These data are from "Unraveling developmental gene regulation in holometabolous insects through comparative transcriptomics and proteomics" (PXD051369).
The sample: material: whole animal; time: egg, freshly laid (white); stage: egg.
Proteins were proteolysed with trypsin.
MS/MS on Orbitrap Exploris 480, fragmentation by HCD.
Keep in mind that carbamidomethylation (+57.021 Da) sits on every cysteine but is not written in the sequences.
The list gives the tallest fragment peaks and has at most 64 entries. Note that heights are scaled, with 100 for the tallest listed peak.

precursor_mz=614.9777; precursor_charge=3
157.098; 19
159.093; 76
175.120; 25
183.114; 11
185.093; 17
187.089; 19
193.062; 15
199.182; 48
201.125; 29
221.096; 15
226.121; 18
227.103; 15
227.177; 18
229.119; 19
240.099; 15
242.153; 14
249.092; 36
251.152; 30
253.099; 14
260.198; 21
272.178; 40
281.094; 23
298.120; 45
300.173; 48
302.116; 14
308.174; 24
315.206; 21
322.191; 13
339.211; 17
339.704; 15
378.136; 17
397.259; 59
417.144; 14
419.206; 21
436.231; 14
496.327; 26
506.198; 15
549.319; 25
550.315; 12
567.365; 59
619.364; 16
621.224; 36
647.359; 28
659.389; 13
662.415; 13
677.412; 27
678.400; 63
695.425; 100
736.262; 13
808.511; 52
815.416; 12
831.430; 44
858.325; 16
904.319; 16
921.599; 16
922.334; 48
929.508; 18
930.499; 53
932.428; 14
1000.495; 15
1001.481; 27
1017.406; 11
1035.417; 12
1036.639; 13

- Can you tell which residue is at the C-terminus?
  K = lysine.

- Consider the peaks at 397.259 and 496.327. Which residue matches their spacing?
  The spacing of 99.068 matches valine (V), whose residue mass is 99.068.

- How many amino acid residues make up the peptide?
  The peptide has 15 residues.

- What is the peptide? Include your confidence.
  M[Oxidation]TEQDWDLIQAVHLK
Certainty: 99%

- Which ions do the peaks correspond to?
  159.093 imm. W, 185.093 b2-CH4SO, 199.182 internal-LI-CO, 201.125 internal-DL-CO, 221.096 a2, 227.177 internal-LI, 229.119 internal-DL, 242.153 internal-IQ, 249.092 b2, 251.152 internal-HL, 260.198 y2, 302.116 internal-DW, 308.174 internal-AVH, 339.704 y6-NH3(2+), 378.136 b3, 397.259 y3, 417.144 internal-DWD, 436.231 internal-QAVH, 496.327 y4, 506.198 b4, 567.365 y5, 621.224 b5, 678.400 y6-NH3, 695.425 y6, 808.511 y7, 904.319 b7-H2O, 921.599 y8, 922.334 b7, 1017.406 b8-H2O, 1035.417 b8

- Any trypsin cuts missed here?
  No missed cleavages.

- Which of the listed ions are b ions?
  b2, b3, b4, b5, b7 and b8.

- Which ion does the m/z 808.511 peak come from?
  Peak m/z 808.511 -> y7: the last 7 residues (IQAVHLK), charge 1+.

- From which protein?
  Peroxisomal multifunctional enzyme type 2 (101745499, A0A8R2AN00), residues 109 to 123.